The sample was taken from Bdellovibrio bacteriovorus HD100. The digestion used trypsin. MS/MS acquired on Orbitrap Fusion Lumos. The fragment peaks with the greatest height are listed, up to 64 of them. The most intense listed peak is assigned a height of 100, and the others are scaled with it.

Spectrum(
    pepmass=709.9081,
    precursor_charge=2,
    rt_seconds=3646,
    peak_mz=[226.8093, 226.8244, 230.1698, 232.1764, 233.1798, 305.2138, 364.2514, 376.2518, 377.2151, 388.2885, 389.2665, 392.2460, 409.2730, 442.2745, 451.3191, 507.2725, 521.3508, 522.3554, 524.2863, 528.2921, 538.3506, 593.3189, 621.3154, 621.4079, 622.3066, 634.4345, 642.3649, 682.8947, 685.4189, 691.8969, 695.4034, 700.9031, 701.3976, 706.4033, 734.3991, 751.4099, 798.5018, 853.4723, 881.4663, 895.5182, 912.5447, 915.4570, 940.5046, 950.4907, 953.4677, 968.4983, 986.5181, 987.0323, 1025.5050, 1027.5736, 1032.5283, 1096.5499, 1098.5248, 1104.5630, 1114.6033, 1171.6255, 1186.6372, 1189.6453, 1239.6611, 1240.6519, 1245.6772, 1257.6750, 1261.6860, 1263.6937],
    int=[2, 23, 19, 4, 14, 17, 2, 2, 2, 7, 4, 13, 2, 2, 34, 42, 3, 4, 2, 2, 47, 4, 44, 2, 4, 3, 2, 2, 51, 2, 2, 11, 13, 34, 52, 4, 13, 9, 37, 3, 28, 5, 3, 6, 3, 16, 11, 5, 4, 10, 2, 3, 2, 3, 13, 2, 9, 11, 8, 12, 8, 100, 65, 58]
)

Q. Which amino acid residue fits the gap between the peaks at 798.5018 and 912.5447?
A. The residue matching the gap of 114.0429 is asparagine (N), residue mass 114.0429.

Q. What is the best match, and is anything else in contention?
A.
* [TMTpro]-SDNIFSK[TMTpro] 0.99

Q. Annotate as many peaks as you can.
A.
- 451.3191: y1 +K[TMTpro]
- 538.3506: y2 +S
- 685.4189: y3 +F
- 798.5018: y4 +I
- 912.5447: y5 +N
- 1027.5736: y6 +D
- 392.2460: b1 +[TMTpro]-S
- 507.2725: b2 +D
- 621.3154: b3 +N
- 734.3991: b4 +I
- 881.4663: b5 +F
- 968.4983: b6 +S
- 895.5182: y5-NH3
- 950.4907: b6-H2O
- 364.2514: a1
- 593.3189: a3
- 706.4033: a4
- 853.4723: a5
- 940.5046: a6
- 700.9031: parent-H2O 2+
- 701.3976: parent-NH3 2+
- 305.2138: intact tag

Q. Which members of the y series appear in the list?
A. y1, y2, y3, y4, y5 and y6.

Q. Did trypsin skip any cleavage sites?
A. None.

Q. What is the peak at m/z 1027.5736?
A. It is y6 at m/z 1027.5736: the last 6 residues (DNIFSK), charge 1+.